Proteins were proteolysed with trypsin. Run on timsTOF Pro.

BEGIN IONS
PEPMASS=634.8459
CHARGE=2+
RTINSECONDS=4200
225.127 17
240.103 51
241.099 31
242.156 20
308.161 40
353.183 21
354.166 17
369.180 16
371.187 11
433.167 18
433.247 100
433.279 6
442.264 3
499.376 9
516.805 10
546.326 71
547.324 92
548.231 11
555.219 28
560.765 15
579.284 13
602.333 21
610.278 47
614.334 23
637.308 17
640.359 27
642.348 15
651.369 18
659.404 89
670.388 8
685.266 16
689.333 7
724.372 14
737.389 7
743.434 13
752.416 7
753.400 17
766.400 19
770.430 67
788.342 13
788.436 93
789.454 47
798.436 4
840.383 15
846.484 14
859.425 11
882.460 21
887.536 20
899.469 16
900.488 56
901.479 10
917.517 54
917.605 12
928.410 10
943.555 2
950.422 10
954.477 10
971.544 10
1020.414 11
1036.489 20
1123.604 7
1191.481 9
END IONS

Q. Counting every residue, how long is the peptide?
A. 11 residues long.

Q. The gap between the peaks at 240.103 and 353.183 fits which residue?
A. Observed difference: 113.080. Matching residue: leucine or isoleucine (L/I). Residue mass: 113.084.

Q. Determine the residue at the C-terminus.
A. Lysine (K).

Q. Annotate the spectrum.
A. 433.25 is y4, 788.44 is y7, 659.40 is y6, 546.33 is y5, 770.43 is y7-H2O, 240.10 is b2, 610.28 is b5, 353.18 is b3, 899.47 is y8-NH3, 442.26 is internal ILSQ

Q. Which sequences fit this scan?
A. [Gln->pyro-Glu]-QQLQEILSQAK
Probability correct: 99%

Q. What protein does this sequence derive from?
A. Membrane-bound lytic murein transglycosylase B (mltB, P41052), residues 76 to 86.

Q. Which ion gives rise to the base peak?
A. Peak m/z 433.247 -> y4: the last 4 residues (SQAK), charge 1+.